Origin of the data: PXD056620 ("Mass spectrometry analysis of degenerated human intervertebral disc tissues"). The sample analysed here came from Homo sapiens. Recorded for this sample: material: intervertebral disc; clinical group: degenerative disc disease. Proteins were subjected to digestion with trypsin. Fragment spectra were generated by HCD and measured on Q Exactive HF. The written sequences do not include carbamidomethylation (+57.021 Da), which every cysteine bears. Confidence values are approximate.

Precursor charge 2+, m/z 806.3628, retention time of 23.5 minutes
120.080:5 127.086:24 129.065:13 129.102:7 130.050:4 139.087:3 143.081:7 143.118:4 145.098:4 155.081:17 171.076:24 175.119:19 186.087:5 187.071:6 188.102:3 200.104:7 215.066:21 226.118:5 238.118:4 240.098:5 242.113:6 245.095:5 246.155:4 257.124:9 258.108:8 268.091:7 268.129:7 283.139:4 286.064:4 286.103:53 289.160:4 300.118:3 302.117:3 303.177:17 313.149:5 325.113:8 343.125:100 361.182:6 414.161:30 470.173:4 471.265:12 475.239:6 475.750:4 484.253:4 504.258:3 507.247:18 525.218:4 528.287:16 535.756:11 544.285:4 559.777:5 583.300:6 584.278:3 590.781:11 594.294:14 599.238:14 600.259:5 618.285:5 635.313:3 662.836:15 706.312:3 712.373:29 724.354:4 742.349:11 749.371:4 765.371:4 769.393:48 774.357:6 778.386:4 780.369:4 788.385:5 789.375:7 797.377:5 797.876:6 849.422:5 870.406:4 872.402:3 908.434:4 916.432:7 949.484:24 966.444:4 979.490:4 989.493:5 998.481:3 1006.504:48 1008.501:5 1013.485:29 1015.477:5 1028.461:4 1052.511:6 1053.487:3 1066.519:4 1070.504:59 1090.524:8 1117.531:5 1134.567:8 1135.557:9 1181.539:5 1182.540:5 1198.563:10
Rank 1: (fo)-GEAGAQGPM(ox)GPSGPAGAR
Reliability: 85%
Not ruled out: none in contention
Molecular formula: C64H102N22O25S
Theoretical neutral mass: 1610.7107 Da
Precursor mass error: +0.2 ppm
Intensity explained: 70%
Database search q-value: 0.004
Protein: Collagen alpha-1(II) chain (COL2A1, P02458)
Protein positions: 1089-1106
Precursor neutral mass: 1610.711 Da
Stretches of unproven order: G1-E2, P11-S12, P14-A15
Marked peaks:
175.12 y1 +R
246.16 y2 +A
303.18 y3 +G
471.27 y5 +PA
528.29 y6 +G
712.37 y8 +PS
769.39 y9 +G
916.43 y10 +M(ox)
1013.49 y11 +P
507.25 y11++
1070.50 y12 +G
535.76 y12++
1198.56 y13 +Q
215.07 b2 +(fo)-GE
286.10 b3 +A
343.13 b4 +G
414.16 b5 +A
599.24 b7 +QG
949.48 y11-CH4SO
1006.50 y12-CH4SO
1053.49 y12-NH3
1134.57 y13-CH4SO
1181.54 y13-NH3
590.78 y13-H2O++
268.09 b3-H2O
325.11 b4-H2O
187.07 a2
258.11 a3
774.36 precursor-CH4SO++
127.09 internal-GP-CO
129.07 internal-AG
155.08 internal-GP
186.09 internal-QG
200.10 internal-AQ
226.12 internal-GPA
242.11 internal-GPS
245.10 internal-PM(ox)
257.12 internal-GAQ
283.14 internal-QGP
302.12 internal-GPM(ox)
313.15 internal-SGPA
1182.54 y13-NH3 13C